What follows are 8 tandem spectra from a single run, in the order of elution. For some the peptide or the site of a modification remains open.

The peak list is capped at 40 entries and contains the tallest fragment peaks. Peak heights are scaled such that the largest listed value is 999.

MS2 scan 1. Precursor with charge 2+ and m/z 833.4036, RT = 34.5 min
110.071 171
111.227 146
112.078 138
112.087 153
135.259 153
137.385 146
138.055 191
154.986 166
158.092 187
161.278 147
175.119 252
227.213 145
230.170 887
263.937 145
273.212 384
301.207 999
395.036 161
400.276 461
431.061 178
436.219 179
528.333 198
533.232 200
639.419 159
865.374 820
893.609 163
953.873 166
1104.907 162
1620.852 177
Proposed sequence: [TMT6plex]-AVQGTDGGGGSNSSSR (good)
Mass error: +0.6 ppm
Bonds covered: 6 of 15
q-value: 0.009
Annotation:
Imm-R-NH3 112.087
y(1)-NH3 158.092
y(1) 175.119
whole tag 230.170
a(1) 273.212
b(1) 301.207
b(2) 400.276
y(4) 436.219
b(3) 528.333
y(5)-NH3 533.232
y(10) 865.374

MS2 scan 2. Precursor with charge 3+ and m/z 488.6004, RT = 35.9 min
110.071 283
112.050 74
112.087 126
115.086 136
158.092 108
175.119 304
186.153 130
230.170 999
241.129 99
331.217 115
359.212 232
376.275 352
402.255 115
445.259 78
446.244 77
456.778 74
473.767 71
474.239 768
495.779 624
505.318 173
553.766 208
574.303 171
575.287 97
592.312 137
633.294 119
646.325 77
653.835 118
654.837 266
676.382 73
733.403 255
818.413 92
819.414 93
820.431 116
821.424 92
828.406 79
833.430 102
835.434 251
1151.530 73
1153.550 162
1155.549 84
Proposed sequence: [TMT6plex]-EDTRGGNEK[TMT6plex] (firm)
Mass error: +0.8 ppm
Bonds covered: 7 of 8
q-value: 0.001
Annotation:
Imm-R-NH3 112.087
whole tag 230.170
a(1) 331.217
b(1) 359.212
y(1) 376.275
y(6)²⁺ 445.259
a(2) 446.244
b(2) 474.239
y(7)²⁺ 495.779
y(2) 505.318
b(3) 575.287
y(4) 676.382
y(5) 733.403
b(6)-NH3 828.406

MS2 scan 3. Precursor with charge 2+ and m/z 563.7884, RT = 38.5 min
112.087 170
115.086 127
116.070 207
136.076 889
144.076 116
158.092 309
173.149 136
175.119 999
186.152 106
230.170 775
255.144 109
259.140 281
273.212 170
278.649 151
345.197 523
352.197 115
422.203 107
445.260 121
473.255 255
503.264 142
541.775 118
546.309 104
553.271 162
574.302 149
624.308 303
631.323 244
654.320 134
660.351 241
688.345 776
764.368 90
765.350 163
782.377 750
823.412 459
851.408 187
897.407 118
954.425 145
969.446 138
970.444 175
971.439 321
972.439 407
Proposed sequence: [TMT6plex]-DQTGGYTR (firm)
Mass error: +0.4 ppm
Bonds covered: 7 of 7
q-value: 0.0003
Annotation:
Imm-R-NH3 112.087
Imm-Y 136.076
y(1)-NH3 158.092
y(1) 175.119
whole tag 230.170
y(2)-NH3 259.140
b(1) 345.197
y(3)-NH3 422.203
a(2) 445.260
b(2) 473.255
a(3) 546.309
y(5) 553.271
b(3) 574.302
b(4) 631.323
y(6) 654.320
a(5) 660.351
b(5) 688.345
y(7)-H2O 764.368
y(7)-NH3 765.350
y(7) 782.377
a(6) 823.412
b(6) 851.408

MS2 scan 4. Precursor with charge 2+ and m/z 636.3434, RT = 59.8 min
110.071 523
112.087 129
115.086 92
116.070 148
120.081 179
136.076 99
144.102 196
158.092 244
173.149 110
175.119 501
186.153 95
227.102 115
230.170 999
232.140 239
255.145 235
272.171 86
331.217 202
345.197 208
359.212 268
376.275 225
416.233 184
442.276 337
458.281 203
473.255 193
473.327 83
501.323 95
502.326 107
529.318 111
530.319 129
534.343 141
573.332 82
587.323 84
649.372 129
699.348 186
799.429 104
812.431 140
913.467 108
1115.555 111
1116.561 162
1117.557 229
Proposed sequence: [TMT6plex]-ENPELVEGR (firm)
Mass error: +0.2 ppm
Bonds covered: 6 of 8
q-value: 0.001
Annotation:
Imm-R-NH3 112.087
y(1)-NH3 158.092
y(1) 175.119
whole tag 230.170
y(2) 232.140
a(1) 331.217
b(1) 359.212
b(2) 473.255
y(5) 573.332
b(4) 699.348
y(7) 799.429
b(5) 812.431
y(8) 913.467

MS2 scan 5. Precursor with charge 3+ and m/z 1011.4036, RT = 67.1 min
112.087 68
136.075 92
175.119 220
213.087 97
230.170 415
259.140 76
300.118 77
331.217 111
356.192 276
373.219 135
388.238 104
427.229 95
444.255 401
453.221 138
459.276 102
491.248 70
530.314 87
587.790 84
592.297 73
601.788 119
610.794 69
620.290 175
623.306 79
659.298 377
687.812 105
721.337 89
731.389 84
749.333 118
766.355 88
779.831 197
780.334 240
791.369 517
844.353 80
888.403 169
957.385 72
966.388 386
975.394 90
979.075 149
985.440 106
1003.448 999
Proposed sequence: [TMT6plex]-TC[Carbamidomethyl]EERPAEDGS[Phospho]DEEDPDSMEAPTR (firm)
Mass error: -0.3 ppm
Bonds covered: 13 of 23
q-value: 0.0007
Annotation:
Imm-R-NH3 112.087
y(1) 175.119
internal-DP 213.087
whole tag 230.170
y(2)-NH3 259.140
internal-PDS 300.118
b(1) 331.217
y(3)-NH3 356.192
y(3) 373.219
y(4)-NH3 427.229
y(4) 444.255
b(5)²⁺ 453.221
b(2) 491.248
a(3) 592.297
b(8)²⁺ 601.788
b(3) 620.290
b(9)²⁺ 659.298
b(10)²⁺ 687.812
a(4) 721.337
b(4) 749.333
b(12)-H3PO4²⁺ 779.831
b(12)-H3PO4²⁺ iso1 780.334
y(7) 791.369
b(13)-H3PO4²⁺ 844.353
b(5)-NH3 888.403
b(15)-H3PO4²⁺ 966.388
y(9)-H2O 985.440
y(9) 1003.448

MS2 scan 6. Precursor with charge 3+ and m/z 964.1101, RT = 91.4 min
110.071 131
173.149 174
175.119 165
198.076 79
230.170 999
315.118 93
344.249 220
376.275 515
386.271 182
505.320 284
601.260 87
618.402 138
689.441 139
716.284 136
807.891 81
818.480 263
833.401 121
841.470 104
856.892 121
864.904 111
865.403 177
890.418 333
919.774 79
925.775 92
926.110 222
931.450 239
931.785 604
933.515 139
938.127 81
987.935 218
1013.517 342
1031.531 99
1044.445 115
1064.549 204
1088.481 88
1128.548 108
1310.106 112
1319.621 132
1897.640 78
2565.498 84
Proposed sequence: [TMT6plex]-RES[Phospho]VASGDDRAEEDMDEAIEK[TMT6plex] (tentative); or [TMT6plex]-RESVAS[Phospho]GDDRAEEDMDEAIEK[TMT6plex] (tentative)
Annotation for the first candidate:
whole tag 230.170
y(1) 376.275
b(1) 386.271
y(2) 505.320
y(3) 618.402
y(4) 689.441
y(5) 818.480
b(6)-H3PO4 841.470
b(14)-H3PO4²⁺ 864.904
b(14)-H3PO4²⁺ iso1 865.403
y(13)²⁺ 890.418
precursor-H3PO4³⁺ 931.450
precursor-H3PO4³⁺ iso1 931.785
y(6) 933.515
b(16)-H3PO4²⁺ 987.935
b(8)-H3PO4 1013.517
y(7) 1064.549
b(9)-H3PO4 1128.548

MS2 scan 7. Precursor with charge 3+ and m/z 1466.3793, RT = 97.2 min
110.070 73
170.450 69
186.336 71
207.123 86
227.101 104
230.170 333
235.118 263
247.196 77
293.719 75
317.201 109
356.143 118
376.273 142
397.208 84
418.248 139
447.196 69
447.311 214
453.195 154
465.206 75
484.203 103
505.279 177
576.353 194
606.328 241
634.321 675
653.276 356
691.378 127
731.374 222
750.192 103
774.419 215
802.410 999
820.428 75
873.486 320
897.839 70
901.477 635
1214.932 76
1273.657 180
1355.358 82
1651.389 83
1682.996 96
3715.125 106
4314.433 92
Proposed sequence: [TMT6plex]-STSEPAVPPEEAEPHTEPEEQVPVEAEPQNIEDEAK[TMT6plex] (good)
Mass error: +0.8 ppm
Bonds covered: 12 of 35
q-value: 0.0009
Annotation:
Imm-H 110.070
internal-PH-CO 207.123
internal-EP 227.101
whole tag 230.170
internal-PH 235.118
b(1) 317.201
internal-PEE 356.143
y(1) 376.273
internal-EPAV 397.208
b(2) 418.248
y(2) 447.311
internal-PPEE 453.195
internal-EPHT 465.206
internal-PEEQ 484.203
b(3) 505.279
y(3) 576.353
a(4) 606.328
b(4) 634.321
internal-PPEEAE 653.276
y(4) 691.378
b(5) 731.374
a(6) 774.419
b(6) 802.410
y(5) 820.428
a(7) 873.486
b(7) 901.477

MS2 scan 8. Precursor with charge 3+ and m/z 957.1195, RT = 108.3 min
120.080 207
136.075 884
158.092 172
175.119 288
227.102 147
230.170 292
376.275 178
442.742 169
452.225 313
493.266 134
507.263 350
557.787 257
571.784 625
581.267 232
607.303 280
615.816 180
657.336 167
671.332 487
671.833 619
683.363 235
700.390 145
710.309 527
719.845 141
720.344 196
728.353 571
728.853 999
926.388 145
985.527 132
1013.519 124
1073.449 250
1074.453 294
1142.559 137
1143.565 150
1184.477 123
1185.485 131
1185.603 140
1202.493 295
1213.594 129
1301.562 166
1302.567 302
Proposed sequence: [TMT6plex]-ARENPSEEAQNLVEFTDEEGYGR (firm)
Mass error: +0.1 ppm
Bonds covered: 15 of 22
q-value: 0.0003
Annotation:
Imm-F 120.080
Imm-Y 136.075
y(1)-NH3 158.092
y(1) 175.119
whole tag 230.170
b(6)²⁺ 442.742
y(4) 452.225
b(7)²⁺ 507.263
b(8)²⁺ 571.784
y(5) 581.267
b(9)²⁺ 607.303
b(10)²⁺ 671.332
b(10)²⁺ iso1 671.833
b(4)-NH3 683.363
b(4) 700.390
y(6) 710.309
b(11)-NH3²⁺ 719.845
b(11)-NH3²⁺ iso1 720.344
b(11)²⁺ 728.353
b(11)²⁺ iso1 728.853
y(8) 926.388
a(7) 985.527
b(7) 1013.519
y(9) 1073.449
y(9) iso1 1074.453
b(8) 1142.559
b(8) iso1 1143.565
y(10)-H2O 1184.477
y(10)-H2O iso1 1185.485
a(9) 1185.603
y(10) 1202.493
b(9) 1213.594
y(11) 1301.562

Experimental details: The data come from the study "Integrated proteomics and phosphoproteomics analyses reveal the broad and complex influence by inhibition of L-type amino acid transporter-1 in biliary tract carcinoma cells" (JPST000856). Source species: Homo sapiens. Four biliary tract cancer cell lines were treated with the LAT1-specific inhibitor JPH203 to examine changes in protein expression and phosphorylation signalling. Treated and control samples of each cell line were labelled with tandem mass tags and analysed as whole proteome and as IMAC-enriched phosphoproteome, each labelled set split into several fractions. Proteins were proteolysed with trypsin. Measured on Q Exactive.